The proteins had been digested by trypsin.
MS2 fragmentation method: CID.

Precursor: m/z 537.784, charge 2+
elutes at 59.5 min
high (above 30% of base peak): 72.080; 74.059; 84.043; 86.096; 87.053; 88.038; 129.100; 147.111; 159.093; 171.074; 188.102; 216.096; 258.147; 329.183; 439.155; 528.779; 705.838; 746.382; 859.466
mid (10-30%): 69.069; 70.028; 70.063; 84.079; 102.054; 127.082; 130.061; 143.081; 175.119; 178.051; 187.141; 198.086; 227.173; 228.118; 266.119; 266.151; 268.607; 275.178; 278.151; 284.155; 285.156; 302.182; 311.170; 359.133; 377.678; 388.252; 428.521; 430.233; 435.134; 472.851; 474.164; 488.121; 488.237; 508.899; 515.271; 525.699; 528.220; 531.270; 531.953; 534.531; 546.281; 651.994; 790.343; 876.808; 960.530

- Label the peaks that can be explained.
  74.06 [Imm-T], 84.04 [Imm-Q-NH3], 84.08 [Imm-K-NH3], 86.10 [Imm-L/I], 88.04 [Imm-D], 129.10 [y1-H2O], 147.11 [y1], 159.09 [Imm-W], 188.10 [a2], 198.09 [b2-H2O], 216.10 [b2], 258.15 [y2-NH3], 311.17 [b3-H2O], 329.18 [b3], 359.13 [GDW internal], 388.25 [y3], 430.23 [y7++], 528.78 [precursor-H2O++], 746.38 [y6], 859.47 [y7], 960.53 [y8]

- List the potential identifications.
  NTIGDWLQK 98%